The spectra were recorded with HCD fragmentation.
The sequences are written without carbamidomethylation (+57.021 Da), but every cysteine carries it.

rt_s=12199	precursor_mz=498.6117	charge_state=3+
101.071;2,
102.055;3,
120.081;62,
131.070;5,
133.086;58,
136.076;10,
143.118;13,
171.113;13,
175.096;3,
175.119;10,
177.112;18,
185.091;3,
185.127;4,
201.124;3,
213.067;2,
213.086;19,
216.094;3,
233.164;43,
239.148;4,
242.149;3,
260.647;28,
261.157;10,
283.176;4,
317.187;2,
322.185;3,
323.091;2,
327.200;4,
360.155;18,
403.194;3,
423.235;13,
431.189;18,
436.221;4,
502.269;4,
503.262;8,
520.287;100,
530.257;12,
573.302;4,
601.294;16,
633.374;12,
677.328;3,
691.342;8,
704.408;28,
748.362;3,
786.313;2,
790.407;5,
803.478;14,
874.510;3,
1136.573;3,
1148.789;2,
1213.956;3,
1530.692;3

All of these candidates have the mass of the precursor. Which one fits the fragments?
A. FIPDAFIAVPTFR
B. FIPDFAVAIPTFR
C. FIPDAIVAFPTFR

B, namely FIPDFAVAIPTFR. b and y ions matched: 8 for A, 13 for B and 6 for C.

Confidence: high
What each peak is: 520.287: y4; 120.081: imm F; 233.164: a2; 260.647: y4++; 704.408: y6; 213.086: int. PD; 431.189: int. PDFA; 360.155: int. PDF; 601.294: int. PDFAVA; 803.478: y7; 423.235: y3; 143.118: int. AV-CO; 171.113: int. AV; 530.257: int. PDFAV; 633.374: y5; 175.119: y1; 261.157: b2; 503.262: y4-NH3; 691.342: b6; 790.407: b7; 502.269: y4-H2O; 185.127: int. AI; 874.510: y8; 322.185: y2; 185.091: int. PD-CO; 242.149: int. AVA; 317.187: y5++